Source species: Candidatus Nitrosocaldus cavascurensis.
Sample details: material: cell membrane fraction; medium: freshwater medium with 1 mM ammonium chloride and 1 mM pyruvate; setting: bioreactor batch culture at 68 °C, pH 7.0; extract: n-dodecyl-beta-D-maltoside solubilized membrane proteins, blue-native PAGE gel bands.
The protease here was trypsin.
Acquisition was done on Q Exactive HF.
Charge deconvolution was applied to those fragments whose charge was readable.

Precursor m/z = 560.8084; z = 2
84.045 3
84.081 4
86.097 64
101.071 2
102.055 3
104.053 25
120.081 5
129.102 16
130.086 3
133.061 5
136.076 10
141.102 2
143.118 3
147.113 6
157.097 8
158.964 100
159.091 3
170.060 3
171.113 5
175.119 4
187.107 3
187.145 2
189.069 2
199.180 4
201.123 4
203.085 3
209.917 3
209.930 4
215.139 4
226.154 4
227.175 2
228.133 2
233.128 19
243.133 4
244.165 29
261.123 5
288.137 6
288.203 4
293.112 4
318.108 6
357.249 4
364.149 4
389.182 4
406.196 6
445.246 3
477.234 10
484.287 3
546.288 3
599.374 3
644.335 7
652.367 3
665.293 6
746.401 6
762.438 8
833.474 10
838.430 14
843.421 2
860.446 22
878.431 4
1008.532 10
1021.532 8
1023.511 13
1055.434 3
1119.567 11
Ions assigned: y1 +K 147.113; y2 +P 244.165; y3 +I 357.249; y5 +EL 599.374; y6 +Y 762.438; y7 +A 833.474; y9 +GM 1021.532; b2 +VG 157.097; b3 +M 288.137; y1-NH3 130.086; y2-H2O 226.154; a2 129.102; internal-AYE 364.149; internal-YEL 406.196; internal-AYEL 477.234; immonium E-H2O 84.045; immonium K-NH3 84.081; immonium L/I 86.097; immonium E 102.055; immonium M 104.053; immonium Y 136.076
Plausible peptides:
1. VGMAYELIPK (prob. 99%)
Modified residues: none; Precursor mass error: +2.2 ppm; Intensity explained: 42%; Backbone bonds with an ion: 8 of 9; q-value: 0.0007; Protein: Cytochrome c oxidase polypeptide 1 (coxA, A0A2K5ASW7); Protein positions: 253-262; Species: Candidatus Nitrosocaldus